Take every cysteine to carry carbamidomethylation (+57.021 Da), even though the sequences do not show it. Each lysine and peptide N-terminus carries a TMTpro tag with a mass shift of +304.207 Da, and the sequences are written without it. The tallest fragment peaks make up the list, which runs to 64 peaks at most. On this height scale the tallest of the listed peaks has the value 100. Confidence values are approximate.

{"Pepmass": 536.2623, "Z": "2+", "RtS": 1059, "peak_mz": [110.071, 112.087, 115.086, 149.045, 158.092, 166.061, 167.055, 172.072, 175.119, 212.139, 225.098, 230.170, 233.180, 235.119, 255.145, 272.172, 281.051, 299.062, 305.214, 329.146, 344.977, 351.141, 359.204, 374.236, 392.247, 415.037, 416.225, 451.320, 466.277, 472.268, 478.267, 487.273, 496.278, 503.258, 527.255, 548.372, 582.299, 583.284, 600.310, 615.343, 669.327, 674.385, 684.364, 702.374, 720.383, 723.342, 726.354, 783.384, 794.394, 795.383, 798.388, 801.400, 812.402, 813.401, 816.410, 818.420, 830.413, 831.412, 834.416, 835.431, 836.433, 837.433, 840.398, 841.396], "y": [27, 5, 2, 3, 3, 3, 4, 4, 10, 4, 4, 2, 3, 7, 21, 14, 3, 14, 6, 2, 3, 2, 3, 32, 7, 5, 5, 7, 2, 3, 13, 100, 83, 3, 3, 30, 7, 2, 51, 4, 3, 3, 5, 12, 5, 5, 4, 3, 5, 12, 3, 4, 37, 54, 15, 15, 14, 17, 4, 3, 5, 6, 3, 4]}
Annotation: 112.087 -> immonium R-NH3, 158.092 -> y1-NH3, 175.119 -> y1, 255.145 -> y2-NH3, 272.172 -> y2, 305.214 -> tag ion, 329.146 -> PSGS internal, 359.204 -> y3, 416.225 -> y4, 487.273 -> p-H3PO4^2, 503.258 -> y5, 527.255 -> p-H2O^2, 582.299 -> y6-H2O, 583.284 -> y6-NH3, 600.310 -> y6, 615.343 -> b4-H3PO4, 702.374 -> b5-H3PO4
Ranking:
1. S[Phospho]PSGSPR [99%]
Formula: C35[13C]7H72N11[15N]2O17P; Calculated monoisotopic mass: 1070.5082 Da; Precursor error: +1.7 ppm; Cleavages seen: 6 of 6; Taxon: Homo sapiens

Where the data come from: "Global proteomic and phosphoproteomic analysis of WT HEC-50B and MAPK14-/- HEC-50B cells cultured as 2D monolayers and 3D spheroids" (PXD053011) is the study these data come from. The sample under study is from Homo sapiens. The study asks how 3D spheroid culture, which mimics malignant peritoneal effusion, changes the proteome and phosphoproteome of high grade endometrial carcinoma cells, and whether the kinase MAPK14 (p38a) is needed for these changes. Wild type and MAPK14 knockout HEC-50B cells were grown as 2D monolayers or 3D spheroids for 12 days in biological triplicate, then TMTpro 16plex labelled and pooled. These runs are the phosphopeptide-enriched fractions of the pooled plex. The sample: strain: HEC-50B; material: cells; time: 12 days culture; extract: phosphopeptides (Fe-NTA enrichment); mixed conditions: wild type and MAPK14 knockout, 2D monolayer and 3D spheroid; fraction: 4. The protease used was trypsin. Instrument: Orbitrap Exploris 480 (fragmentation by HCD).